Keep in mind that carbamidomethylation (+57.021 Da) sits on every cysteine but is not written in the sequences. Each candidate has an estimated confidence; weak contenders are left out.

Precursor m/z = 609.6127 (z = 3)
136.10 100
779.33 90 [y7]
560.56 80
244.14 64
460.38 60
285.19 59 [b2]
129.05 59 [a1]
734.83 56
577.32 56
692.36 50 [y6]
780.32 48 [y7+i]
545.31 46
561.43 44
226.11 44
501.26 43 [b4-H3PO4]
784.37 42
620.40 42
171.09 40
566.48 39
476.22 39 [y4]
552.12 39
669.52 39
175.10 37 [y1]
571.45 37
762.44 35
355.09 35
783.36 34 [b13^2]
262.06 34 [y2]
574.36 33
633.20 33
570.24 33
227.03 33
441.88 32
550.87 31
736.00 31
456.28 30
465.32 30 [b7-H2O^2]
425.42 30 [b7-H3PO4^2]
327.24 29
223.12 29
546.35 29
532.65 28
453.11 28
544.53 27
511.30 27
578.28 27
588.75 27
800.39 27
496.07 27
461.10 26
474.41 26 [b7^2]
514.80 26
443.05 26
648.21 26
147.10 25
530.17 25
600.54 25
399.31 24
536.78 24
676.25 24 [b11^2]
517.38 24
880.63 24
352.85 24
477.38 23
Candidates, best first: {"RQS[Phospho]FFNSTSDTTLSR": 0.75, "RQSFFNS[Phospho]TSDTTLSR": 0.20}
From protein: Protein PAM1 (PAM1, P37304)

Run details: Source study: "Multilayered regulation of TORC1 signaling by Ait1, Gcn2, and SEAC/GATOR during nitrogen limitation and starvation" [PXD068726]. Sample organism: Saccharomyces cerevisiae. The sample was digested using trypsin. Instrument of acquisition: Orbitrap Fusion Lumos. Fragment m/z values are accurate only to about 0.5.